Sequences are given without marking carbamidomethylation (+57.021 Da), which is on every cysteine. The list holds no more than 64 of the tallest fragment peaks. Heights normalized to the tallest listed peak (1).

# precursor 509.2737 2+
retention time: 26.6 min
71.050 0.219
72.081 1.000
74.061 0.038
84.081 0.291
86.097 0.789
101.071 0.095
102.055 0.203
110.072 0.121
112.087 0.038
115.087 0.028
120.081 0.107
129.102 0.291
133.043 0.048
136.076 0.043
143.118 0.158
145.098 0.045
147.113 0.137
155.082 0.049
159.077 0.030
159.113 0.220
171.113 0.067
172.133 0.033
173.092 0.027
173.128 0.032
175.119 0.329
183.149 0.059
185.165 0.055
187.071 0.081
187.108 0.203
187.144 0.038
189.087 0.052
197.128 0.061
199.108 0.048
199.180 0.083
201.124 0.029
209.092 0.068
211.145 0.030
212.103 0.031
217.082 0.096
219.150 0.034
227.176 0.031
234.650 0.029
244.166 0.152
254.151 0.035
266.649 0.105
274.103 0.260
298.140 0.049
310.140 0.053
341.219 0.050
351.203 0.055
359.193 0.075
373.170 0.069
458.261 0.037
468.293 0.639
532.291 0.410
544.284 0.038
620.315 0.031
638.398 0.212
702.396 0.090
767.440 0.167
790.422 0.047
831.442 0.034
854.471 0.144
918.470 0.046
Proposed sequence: VSEGIPIM(ox)R
Probability correct: 99%
Mods: oxidation on M8; Molecular formula: C43H76N12O14S; Monoisotopic mass: 1016.5325 Da; Matched intensity: 68%; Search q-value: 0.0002; Protein: CD109 antigen (CD109, A0A5F4D8V4); Protein positions: 1290-1298; Species: Canis lupus; Order taken from the database: P6-M8
Ions assigned:
71.050 0.219 ?
72.081 1.000 immonium V
74.061 0.038 ?
84.081 0.291 ?
86.097 0.789 immonium L/I
101.071 0.095 ?
102.055 0.203 immonium E
110.072 0.121 ?
112.087 0.038 immonium R-NH3
115.087 0.028 ?
120.081 0.107 ?
129.102 0.291 ?
133.043 0.048 ?
136.076 0.043 ?
143.118 0.158 internal-GI-CO
145.098 0.045 ?
147.113 0.137 ?
155.082 0.049 ?
159.077 0.030 internal-EG-CO
159.113 0.220 a2
171.113 0.067 internal-GI
172.133 0.033 ?
173.092 0.027 ?
173.128 0.032 ?
175.119 0.329 y1
183.149 0.059 internal-IP-CO
185.165 0.055 ?
187.071 0.081 internal-EG
187.108 0.203 b2
187.144 0.038 ?
189.087 0.052 internal-SE-CO
197.128 0.061 ?
199.108 0.048 ?
199.180 0.083 ?
201.124 0.029 ?
209.092 0.068 ?
211.145 0.030 internal-IP
212.103 0.031 ?
217.082 0.096 internal-SE
219.150 0.034 ?
227.176 0.031 ?
234.650 0.029 y4-CH4SO²⁺
244.166 0.152 ?
254.151 0.035 ?
266.649 0.105 y4²⁺
274.103 0.260 internal-SEG
298.140 0.049 b3-H2O
310.140 0.053 ?
341.219 0.050 ?
351.203 0.055 ?
359.193 0.075 ?
373.170 0.069 b4
458.261 0.037 ?
468.293 0.639 y4-CH4SO
532.291 0.410 y4
544.284 0.038 ?
620.315 0.031 ?
638.398 0.212 y6-CH4SO
702.396 0.090 y6
767.440 0.167 y7-CH4SO
790.422 0.047 ?
831.442 0.034 y7
854.471 0.144 y8-CH4SO
918.470 0.046 y8

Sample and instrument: Source organism: Canis lupus familiaris. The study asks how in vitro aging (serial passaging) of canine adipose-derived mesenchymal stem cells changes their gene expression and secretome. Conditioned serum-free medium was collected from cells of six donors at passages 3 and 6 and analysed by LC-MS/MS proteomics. The sample: strain: adipose-derived mesenchymal stem cells; material: secretome (conditioned culture medium); health: healthy donor; medium: serum-free DMEM low glucose, 48 h; extract: TCA/deoxycholate protein precipitation, trypsin digest. The protease here was trypsin. Which instrument? Q Exactive Plus.